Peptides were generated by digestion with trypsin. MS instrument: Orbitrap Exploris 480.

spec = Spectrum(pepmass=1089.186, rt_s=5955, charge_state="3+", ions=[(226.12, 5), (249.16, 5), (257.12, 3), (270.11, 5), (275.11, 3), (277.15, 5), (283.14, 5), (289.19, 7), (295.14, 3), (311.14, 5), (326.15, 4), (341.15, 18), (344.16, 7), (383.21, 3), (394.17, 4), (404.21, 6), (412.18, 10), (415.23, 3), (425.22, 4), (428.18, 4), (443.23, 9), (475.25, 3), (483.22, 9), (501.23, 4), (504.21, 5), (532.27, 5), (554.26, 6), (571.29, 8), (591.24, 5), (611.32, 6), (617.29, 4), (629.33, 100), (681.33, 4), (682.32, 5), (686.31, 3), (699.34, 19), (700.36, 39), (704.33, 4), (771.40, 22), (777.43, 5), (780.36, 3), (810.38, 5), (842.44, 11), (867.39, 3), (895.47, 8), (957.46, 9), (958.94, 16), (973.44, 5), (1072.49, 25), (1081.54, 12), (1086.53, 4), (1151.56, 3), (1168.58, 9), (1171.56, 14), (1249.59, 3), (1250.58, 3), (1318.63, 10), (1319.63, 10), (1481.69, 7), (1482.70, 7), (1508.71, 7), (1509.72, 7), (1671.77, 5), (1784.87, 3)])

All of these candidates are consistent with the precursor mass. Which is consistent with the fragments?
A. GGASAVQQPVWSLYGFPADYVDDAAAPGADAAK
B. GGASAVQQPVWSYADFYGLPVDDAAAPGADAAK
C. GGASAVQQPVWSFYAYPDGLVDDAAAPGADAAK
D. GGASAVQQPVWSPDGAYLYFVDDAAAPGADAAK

Choose D, GGASAVQQPVWSPDGAYLYFVDDAAAPGADAAK. For the b and y ions, the match counts are 18 for A, 18 for B, 18 for C and 23 for D.

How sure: 98%
Ion assignments:
internal-QP 226.12
internal-YL-CO 249.16
internal-QQ 257.12
internal-PDG 270.11
internal-YL 277.15
internal-YF-CO 283.14
y3 289.19
internal-YF 311.14
b5-H2O 326.15
internal-PDGA 341.15
b5 344.16
internal-PVW 383.21
y4 404.21
internal-PGADA 412.18
a6 415.23
b6-H2O 425.22
b6 443.23
y5 475.25
internal-PGADAA 483.22
internal-PDGAY 504.21
y6 532.27
b7-NH3 554.26
b7 571.29
y7-H2O 611.32
internal-PDGAYL 617.29
y7 629.33
b8-H2O 681.33
b8-NH3 682.32
b8 699.34
y8 700.36
y9 771.40
y10 842.44
b10 895.47
y11 957.46
y12 1072.49
b11 1081.54
b12-NH3 1151.56
b12 1168.58
y13 1171.56
y14 1318.63
y14+i 1319.63
y15 1481.69
y15+i 1482.70
b16 1508.71
b16+i 1509.72
b17 1671.77
b18 1784.87